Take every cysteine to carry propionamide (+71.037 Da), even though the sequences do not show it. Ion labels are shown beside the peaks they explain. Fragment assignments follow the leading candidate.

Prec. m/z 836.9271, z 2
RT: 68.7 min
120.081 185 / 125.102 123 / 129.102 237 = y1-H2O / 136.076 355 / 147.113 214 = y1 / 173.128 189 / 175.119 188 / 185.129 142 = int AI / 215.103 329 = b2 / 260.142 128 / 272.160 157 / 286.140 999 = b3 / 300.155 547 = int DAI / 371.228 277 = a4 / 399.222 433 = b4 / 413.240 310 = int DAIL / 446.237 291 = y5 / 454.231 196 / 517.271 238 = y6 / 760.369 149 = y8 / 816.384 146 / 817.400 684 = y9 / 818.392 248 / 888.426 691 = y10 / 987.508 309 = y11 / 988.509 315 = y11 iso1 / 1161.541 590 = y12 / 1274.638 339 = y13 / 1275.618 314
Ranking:
1. VDAILCVAGGWAGGNAK - 99%
Mods: only the fixed ones
Chemical formula: C73H117N21O22S
Precursor mass error: -0.4 ppm
Explained intensity: 76%
Backbone bonds with an ion: 11 of 16
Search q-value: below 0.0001
Protein match: Dihydropteridine reductase (QDPR, Q3T0Z7)
Residues: 78-94
Organism: Bos taurus
Observed mass: 1671.840 Da
Stretches of unproven order: V1-D2, G10-W11, G13-A16

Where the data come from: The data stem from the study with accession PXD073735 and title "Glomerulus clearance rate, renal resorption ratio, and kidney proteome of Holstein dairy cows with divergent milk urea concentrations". This sample is of Bos taurus origin. Conditions of this sample: strain: German Holstein; material: kidney cortex and medulla; medium: total mixed ration, 15% crude protein. The sample was digested using trypsin. For these measurements the instrument was Q Exactive HF.